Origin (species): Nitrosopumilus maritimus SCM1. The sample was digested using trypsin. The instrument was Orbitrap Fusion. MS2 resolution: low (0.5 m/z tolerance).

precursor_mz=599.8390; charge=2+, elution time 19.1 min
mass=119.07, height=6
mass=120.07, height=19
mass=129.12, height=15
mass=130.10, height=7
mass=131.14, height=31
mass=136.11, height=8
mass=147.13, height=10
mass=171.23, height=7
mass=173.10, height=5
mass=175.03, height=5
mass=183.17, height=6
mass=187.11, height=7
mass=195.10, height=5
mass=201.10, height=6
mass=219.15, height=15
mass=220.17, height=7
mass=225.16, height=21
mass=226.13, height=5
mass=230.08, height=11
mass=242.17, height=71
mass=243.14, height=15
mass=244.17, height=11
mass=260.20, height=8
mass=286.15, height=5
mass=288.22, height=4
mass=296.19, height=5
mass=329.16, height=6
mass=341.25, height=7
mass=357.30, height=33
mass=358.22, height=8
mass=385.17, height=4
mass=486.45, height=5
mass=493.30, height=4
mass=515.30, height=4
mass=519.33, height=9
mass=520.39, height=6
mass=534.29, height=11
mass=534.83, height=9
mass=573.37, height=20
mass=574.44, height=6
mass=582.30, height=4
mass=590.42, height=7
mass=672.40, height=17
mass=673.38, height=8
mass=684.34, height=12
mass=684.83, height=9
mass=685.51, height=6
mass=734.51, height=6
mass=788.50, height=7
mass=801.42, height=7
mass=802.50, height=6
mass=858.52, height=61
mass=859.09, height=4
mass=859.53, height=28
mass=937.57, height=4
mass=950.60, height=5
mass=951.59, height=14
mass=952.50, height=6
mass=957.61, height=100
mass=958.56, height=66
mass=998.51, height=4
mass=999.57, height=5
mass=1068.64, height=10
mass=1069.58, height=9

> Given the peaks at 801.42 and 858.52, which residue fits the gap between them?
Observed difference: 57.10. Matching residue: glycine (G). Residue mass: 57.02.

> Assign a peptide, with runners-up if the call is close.
#1 LQVGEVSEPIK	99%

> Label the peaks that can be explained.
y9 957.61, b2 242.17, y9 iso1 958.56, y8 858.52, y3 357.30, b2-NH3 225.16, y5 573.37, y6 672.40, y1-H2O 129.12, y10-H2O(2+) 534.29, y1 147.13, y10-NH3 1068.64, y3 iso1 358.22, y6 iso1 673.38, y2 260.20, b3 341.25, y7 801.42, y5 iso1 574.44, y4 486.45

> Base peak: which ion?
The peak at m/z 957.61 belongs to y9, i.e. the last 9 residues (VGEVSEPIK), charge 1+.

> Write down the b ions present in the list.
b2 and b3.

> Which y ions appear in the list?
y1, y2, y3, y4, y5, y6, y7, y8 and y9.

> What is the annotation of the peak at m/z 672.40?
At m/z 672.40 the ion is y6, which denotes the last 6 residues (VSEPIK), charge 1+.